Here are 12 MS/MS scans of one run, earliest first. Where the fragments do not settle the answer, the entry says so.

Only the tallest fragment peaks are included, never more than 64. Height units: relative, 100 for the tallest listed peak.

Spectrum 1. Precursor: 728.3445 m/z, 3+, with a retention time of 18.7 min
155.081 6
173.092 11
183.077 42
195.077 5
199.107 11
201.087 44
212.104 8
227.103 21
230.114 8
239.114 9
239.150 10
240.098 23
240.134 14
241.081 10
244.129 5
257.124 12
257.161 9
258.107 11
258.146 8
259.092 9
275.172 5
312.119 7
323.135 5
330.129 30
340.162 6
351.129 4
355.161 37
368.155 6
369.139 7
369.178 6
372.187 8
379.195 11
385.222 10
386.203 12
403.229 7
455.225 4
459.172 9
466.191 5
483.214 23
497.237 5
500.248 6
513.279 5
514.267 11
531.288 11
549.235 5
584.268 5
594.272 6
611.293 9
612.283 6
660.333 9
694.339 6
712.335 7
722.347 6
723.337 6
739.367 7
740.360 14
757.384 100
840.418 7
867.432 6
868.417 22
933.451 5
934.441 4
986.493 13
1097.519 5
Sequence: (ac)-SAEEQKPEQQTQPEQQQK [almost certain]
Modified residues: acetylation on the N-terminus
Error: -1.0 ppm
Share of listed intensity explained: 75%
Protein match: Uncharacterized protein (MMYC01_205501, A0A175W3P7)
Ions assigned:
  275.172 y2
  403.229 y3
  531.288 y4
  660.333 y5
  757.384 y6
  379.195 y6++
  986.493 y8
  201.087 b2
  330.129 b3
  459.172 b4
  257.161 y2-H2O
  258.146 y2-NH3
  385.222 y3-H2O
  386.203 y3-NH3
  513.279 y4-H2O
  514.267 y4-NH3
  739.367 y6-H2O
  740.360 y6-NH3
  867.432 y7-H2O
  868.417 y7-NH3
  1097.519 y9-NH3
  183.077 b2-H2O
  312.119 b3-H2O
  173.092 a2
  722.347 parent-H2O+++
  199.107 int PE-CO
  212.104 int QT-H2O
  227.103 int PE
  230.114 int QT
  240.098 int EQ-H2O
  241.081 int EE-H2O
  257.124 int QQ
  258.107 int EQ
  259.092 int EE
  355.161 int PEQ
  455.225 int QTQP
  584.268 int PEQQT

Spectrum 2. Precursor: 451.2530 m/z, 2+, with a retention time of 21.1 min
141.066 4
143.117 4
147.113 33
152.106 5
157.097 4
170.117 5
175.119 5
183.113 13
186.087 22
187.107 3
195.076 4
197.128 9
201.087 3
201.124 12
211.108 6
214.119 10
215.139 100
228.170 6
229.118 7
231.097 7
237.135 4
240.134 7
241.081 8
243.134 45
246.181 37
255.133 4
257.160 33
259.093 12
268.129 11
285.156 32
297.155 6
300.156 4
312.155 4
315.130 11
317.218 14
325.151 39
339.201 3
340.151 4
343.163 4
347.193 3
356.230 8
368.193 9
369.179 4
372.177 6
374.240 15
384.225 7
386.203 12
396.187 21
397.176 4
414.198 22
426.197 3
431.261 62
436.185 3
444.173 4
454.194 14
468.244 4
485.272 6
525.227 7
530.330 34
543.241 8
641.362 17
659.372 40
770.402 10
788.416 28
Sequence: LEEVGGAVK [almost certain]
Modified residues: none
Error: -0.2 ppm
Share of listed intensity explained: 65%
Protein match: Protein ecm33 (MMYC01_201119, A0A175WE26)
Ions assigned:
  147.113 y1
  246.181 y2
  317.218 y3
  374.240 y4
  431.261 y5
  530.330 y6
  659.372 y7
  788.416 y8
  243.134 b2
  372.177 b3
  228.170 y2-H2O
  356.230 y4-H2O
  641.362 y7-H2O
  770.402 y8-H2O
  215.139 a2
  157.097 int VG
  186.087 int GGA
  201.124 int EV-CO
  211.108 int EV-H2O
  214.119 int VGG
  229.118 int EV
  231.097 int EE-CO
  241.081 int EE-H2O
  259.093 int EE
  285.156 int VGGA
  343.163 int EVGG

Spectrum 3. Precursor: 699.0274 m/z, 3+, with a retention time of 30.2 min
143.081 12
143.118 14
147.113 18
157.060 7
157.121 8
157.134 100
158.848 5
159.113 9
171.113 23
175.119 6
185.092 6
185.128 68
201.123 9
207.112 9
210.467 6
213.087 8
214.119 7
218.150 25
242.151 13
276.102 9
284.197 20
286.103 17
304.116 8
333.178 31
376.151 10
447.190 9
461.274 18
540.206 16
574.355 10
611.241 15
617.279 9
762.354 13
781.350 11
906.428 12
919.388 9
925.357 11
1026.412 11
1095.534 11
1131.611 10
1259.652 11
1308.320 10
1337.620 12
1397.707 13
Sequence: AIVAAASDHEAQDELLKDAK [highly likely]
Modified residues: none
Error: +0.5 ppm
Share of listed intensity explained: 58%
Protein match: Aspartokinase (MMYC01_204757, A0A175W5L7)
Ions assigned:
  147.113 y1
  218.150 y2
  333.178 y3
  461.274 y4
  574.355 y5
  1259.652 y11
  185.128 b2
  284.197 b3
  201.123 y2-NH3
  157.134 a2
  143.081 int AA
  143.118 int VA-CO
  171.113 int VA
  214.119 int AAA
  242.151 int VAA

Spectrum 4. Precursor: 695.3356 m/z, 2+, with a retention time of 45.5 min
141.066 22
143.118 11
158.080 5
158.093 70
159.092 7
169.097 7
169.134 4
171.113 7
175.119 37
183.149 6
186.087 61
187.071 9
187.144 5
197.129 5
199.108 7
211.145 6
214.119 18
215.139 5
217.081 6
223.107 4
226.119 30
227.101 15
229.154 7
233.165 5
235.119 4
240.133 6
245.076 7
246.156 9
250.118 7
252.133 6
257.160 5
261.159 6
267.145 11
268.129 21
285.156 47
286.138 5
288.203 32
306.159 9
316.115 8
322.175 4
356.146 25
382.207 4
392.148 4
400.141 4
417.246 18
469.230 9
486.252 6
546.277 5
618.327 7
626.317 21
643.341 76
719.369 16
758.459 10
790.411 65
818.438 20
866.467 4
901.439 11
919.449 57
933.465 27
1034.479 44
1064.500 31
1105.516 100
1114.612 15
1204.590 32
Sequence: NAVADEFPEELR [almost certain]
Modified residues: none
Error: -0.4 ppm
Share of listed intensity explained: 71%
Protein match: Ribosomal L1 domain-containing protein 1 (MMYC01_203794, A0A175W9W0)
Ions assigned:
  175.119 y1
  288.203 y2
  417.246 y3
  643.341 y5
  790.411 y6
  919.449 y7
  1034.479 y8
  1105.516 y9
  1204.590 y10
  186.087 b2
  285.156 b3
  626.317 y5-NH3
  901.439 y7-H2O
  267.145 b3-H2O
  268.129 b3-NH3
  158.093 a2
  257.160 a3
  143.118 int AV-CO
  171.113 int AV
  187.071 int AD
  199.108 int PE-CO
  217.081 int DE-CO
  227.101 int PE
  245.076 int DE
  286.138 int VAD
  316.115 int ADE
  356.146 int PEE
  392.148 int DEF
  469.230 int PEEL
Probable second peptide in the scan: GGVIMDVTTAAEAR, charge 2, m/z 695.85; its peaks: b3 214.119, y2 246.156, y7 719.369, y8 818.438, y9 933.465, y10 1064.500

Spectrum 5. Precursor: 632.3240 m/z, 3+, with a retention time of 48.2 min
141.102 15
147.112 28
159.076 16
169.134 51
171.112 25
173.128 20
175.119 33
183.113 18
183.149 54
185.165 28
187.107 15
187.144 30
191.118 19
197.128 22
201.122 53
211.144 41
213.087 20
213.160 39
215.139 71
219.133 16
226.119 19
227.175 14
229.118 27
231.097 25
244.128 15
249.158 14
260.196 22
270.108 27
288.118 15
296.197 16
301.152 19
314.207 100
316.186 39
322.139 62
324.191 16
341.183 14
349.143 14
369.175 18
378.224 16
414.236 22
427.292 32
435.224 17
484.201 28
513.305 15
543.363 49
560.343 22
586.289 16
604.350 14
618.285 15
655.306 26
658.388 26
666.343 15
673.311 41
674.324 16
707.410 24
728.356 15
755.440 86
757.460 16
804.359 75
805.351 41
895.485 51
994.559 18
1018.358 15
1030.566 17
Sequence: KVDGEGSMPVSTFSNVLK [almost certain]
Modified residues: none
Error: -0.2 ppm
Share of listed intensity explained: 23%
Protein match: Coatomer subunit gamma (MMYC01_200801, A0A175WG01)
Ions assigned:
  147.112 y1
  260.196 y2
  560.343 y5
  707.410 y6
  895.485 y8
  994.559 y9
  586.289 b6
  673.311 b7
  804.359 b8
  211.144 b2-NH3
  655.306 b7-H2O
  301.152 int SNV
  414.236 int SNVL
  435.224 int VSTF

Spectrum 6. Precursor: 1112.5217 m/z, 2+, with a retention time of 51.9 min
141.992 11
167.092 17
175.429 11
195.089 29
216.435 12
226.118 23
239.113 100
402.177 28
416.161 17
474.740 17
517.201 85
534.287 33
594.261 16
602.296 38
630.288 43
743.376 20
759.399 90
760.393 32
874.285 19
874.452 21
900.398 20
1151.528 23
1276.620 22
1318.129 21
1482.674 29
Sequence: THYDLISGWDYNPQTGTGAK [highly likely]
Modified residues: none
Error: +2.5 ppm
Share of listed intensity explained: 62%
Protein match: Orotidine 5'-phosphate decarboxylase (MMYC01_201197, A0A175VS03)
Ions assigned:
  534.287 y6
  759.399 y8
  1151.528 y11
  239.113 b2
  402.177 b3
  517.201 b4
  630.288 b5
  743.376 b6
  602.296 a5
  226.118 int PQ

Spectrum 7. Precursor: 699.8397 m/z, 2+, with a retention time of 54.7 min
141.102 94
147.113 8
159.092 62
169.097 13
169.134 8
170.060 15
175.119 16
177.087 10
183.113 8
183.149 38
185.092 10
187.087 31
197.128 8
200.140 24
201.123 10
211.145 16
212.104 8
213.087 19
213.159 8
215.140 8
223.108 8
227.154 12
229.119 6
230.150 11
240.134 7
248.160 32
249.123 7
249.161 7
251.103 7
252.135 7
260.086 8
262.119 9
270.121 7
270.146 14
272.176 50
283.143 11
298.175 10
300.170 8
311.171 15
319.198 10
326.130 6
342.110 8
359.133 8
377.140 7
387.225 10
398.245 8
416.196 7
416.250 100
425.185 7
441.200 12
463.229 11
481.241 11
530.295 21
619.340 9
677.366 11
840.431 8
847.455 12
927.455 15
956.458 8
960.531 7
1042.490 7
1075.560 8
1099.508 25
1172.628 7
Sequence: LWGDSYFNPATK [highly likely]
Modified residues: none
Error: +2.3 ppm
Share of listed intensity explained: 43%
Protein match: Elongation factor 2 (MMYC01_204380, A0A175W8E2)
Ions assigned:
  147.113 y1
  248.160 y2
  319.198 y3
  416.250 y4
  530.295 y5
  677.366 y6
  840.431 y7
  927.455 y8
  1042.490 y9
  1099.508 y10
  300.170 b2
  230.150 y2-H2O
  398.245 y4-H2O
  272.176 a2
  252.135 int PAT-H2O
  260.086 int GDS
  270.146 int PAT
  283.143 int NPA
  359.133 int WGD
  425.185 int YFN
  159.092 imm. W

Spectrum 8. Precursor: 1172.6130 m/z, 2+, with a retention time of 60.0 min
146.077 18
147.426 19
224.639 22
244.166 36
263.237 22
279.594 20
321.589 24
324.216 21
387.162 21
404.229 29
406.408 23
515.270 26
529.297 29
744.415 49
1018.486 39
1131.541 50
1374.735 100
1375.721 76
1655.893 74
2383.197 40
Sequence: GAFGVEQPIAPGFSEISKGDLPK [about even]
Ions assigned:
  244.166 y2
  529.297 y5
  744.415 y7
  1374.735 y13
  1655.893 y16

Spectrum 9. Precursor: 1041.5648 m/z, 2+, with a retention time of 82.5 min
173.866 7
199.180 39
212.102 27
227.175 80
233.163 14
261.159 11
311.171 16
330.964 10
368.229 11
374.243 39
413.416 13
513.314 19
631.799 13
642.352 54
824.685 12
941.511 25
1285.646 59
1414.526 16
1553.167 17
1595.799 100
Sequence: LIFLPNVSQELADEGAPLR [highly likely]
Modified residues: none
Error: -0.3 ppm
Share of listed intensity explained: 85%
Protein match: Ubiquitin conjugation factor E4 (MMYC01_207676, A0A175W0F2)
Ions assigned:
  513.314 y5
  642.352 y6
  941.511 y9
  1285.646 y12
  1595.799 y15
  227.175 b2
  374.243 b3
  368.229 y3-NH3
  199.180 a2
  212.102 int PN
  233.163 int IF-CO
  261.159 int IF
  311.171 int PNV

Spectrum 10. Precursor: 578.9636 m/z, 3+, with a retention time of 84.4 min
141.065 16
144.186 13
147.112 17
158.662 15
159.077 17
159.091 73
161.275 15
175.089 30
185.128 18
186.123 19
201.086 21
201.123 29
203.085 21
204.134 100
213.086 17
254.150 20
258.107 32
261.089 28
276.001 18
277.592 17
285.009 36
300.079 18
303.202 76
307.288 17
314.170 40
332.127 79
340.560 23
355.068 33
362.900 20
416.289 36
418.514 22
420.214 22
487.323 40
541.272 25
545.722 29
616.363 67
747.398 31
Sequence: ASIQETWTAMEALVGK [almost certain]
Modified residues: none
Error: +1.8 ppm
Share of listed intensity explained: 70%
Protein match: NAD(P)H-dependent D-xylose reductase XYR1 (MMYC01_200658, A0A175WGS1)
Ions assigned:
  147.112 y1
  204.134 y2
  303.202 y3
  416.289 y4
  487.323 y5
  616.363 y6
  747.398 y7
  159.077 b2
  186.123 y2-H2O
  141.065 b2-H2O
  254.150 b3-H2O
  175.089 int AM-CO
  185.128 int AL
  201.086 int EA
  201.123 int SI
  203.085 int AM
  258.107 int QE
  261.089 int ME
  314.170 int EAL
  332.127 int AME
  159.091 imm. W

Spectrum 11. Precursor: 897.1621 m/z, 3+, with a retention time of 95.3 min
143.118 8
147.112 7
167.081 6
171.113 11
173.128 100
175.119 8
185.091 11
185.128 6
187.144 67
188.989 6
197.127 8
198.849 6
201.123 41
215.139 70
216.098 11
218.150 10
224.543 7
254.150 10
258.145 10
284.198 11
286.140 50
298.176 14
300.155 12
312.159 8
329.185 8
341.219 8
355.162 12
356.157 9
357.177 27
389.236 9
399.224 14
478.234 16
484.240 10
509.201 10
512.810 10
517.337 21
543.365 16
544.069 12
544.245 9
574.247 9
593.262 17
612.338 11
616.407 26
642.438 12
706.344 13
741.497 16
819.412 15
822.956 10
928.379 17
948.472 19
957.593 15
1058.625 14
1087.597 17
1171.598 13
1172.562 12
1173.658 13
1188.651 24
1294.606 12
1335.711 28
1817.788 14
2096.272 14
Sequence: SILGDLAVLTNGTVFTNELDVKLEK [highly likely]
Modified residues: none
Error: +2.2 ppm
Share of listed intensity explained: 41%
Protein match: Heat shock protein 60 (MMYC01_201385, A0A175WCI9)
Ions assigned:
  147.112 y1
  389.236 y3
  517.337 y4
  616.407 y5
  1087.597 y9
  1188.651 y10
  1335.711 y11
  201.123 b2
  258.145 y2-H2O
  1171.598 y10-NH3
  173.128 a2
  284.198 int ILG
  286.140 int LGD
  300.155 int DLA
  329.185 int LTN
  357.177 int NEL
  399.224 int ILGD
Probable second peptide in the scan: TLIPSLADKISDEDLQELLDEMAK, charge 3, m/z 896.46; its peaks: b2 215.139, y2 218.150, y4 478.234, y5 593.262, y6 706.344, y8 948.472

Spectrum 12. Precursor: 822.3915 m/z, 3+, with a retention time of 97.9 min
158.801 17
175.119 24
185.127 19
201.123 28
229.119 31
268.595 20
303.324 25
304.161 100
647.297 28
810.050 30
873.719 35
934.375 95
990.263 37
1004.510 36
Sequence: EVFQSAIQTIAETLGDDEVDER [highly likely]
Modified residues: none
Error: -3.2 ppm
Share of listed intensity explained: 69%
Protein match: Pre-mRNA-splicing factor clf-1 (MMYC01_208724, A0A175VRK6)
Ions assigned:
  175.119 y1
  304.161 y2
  647.297 y5
  934.375 y8
  229.119 b2
  1004.510 b9
  201.123 a2
  185.127 int AI

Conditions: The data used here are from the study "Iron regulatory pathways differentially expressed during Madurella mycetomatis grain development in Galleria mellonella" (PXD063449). organism=Madurella mycetomatis. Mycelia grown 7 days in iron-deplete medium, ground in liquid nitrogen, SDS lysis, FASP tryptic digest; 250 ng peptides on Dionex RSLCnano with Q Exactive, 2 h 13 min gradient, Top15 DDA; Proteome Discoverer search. Conditions of this sample: strain: MM55; material: mycelia; treatment: iron limitation; time: 7 days; medium: iron-deplete yeast nitrogen base with glucose and glutamine, pH 6.5; extract: SDS lysate, FASP tryptic digest. Proteolytic enzyme: trypsin. The peptide ions were fragmented by HCD; the mass spectrometer was Q Exactive.